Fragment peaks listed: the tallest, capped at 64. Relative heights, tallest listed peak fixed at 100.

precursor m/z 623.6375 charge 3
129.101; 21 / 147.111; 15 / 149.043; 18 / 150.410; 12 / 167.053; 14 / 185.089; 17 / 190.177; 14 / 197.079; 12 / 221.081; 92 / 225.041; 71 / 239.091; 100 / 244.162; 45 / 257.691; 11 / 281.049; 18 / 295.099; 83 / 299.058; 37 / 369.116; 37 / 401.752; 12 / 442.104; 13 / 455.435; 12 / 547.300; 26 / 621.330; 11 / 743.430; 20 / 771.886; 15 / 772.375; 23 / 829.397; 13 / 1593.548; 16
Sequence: NPDGVQRDEDPVTTTPK (prob. 90%)
Chemical formula: C77H125N23O31 | Error: -0.3 ppm | Share of listed intensity explained: 20% | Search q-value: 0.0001
Peak assignments: [(129.101, "y1-H2O"), (147.111, "y1"), (244.162, "y2"), (547.300, "y5"), (743.430, "y7"), (771.886, "y14++"), (829.397, "y15++")]

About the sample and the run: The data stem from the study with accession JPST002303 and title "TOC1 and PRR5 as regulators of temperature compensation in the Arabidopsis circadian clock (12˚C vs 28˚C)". Sample species: Arabidopsis thaliana. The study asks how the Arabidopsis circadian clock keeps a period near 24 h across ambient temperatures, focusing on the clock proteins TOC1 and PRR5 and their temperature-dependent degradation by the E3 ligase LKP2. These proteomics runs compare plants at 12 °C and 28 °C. Proteolysis: trypsin. Acquisition: HCD on Orbitrap Exploris 480.